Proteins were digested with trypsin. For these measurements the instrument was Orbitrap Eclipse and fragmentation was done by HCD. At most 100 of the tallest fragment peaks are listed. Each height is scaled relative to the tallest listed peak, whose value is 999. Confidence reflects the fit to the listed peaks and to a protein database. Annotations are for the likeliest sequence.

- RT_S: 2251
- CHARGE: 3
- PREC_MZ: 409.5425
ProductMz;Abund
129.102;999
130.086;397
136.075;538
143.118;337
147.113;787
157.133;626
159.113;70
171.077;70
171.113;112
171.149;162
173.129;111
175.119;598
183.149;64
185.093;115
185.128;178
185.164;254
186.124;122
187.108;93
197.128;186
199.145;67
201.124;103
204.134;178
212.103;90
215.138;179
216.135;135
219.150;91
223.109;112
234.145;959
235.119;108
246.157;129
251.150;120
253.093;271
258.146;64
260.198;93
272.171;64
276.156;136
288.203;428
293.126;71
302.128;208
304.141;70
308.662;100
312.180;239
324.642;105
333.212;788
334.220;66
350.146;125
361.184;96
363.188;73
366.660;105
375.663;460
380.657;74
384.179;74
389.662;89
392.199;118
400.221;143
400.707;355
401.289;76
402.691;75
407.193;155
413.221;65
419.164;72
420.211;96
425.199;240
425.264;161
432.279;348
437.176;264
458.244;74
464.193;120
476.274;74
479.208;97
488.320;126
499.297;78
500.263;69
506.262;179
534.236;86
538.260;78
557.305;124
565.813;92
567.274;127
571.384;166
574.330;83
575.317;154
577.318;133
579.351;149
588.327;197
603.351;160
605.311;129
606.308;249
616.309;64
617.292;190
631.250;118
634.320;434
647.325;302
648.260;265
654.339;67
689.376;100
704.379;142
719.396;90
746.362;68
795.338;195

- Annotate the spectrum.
  - y1 +K, 147.11
- y2 +S, 234.15
- y3 +V, 333.21
- y4 +V, 432.28
- y5 +F, 579.35
- b2 +SP, 185.09
- b4 +HD, 437.18
- b5 +P, 534.24
- b6++ +N, 324.64
- b7 +F, 795.34
- y1-H2O, 129.10
- y1-NH3, 130.09
- y2-H2O, 216.14
- b3-H2O, 304.14
- b4-H2O, 419.16
- b6-NH3, 631.25
- b7-NH3++, 389.66
- internal PHD, 350.15
- internal NFV, 361.18
- internal PNFVV, 557.31

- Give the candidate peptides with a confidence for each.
  SPHDPNFVVSK (confidence 0.99)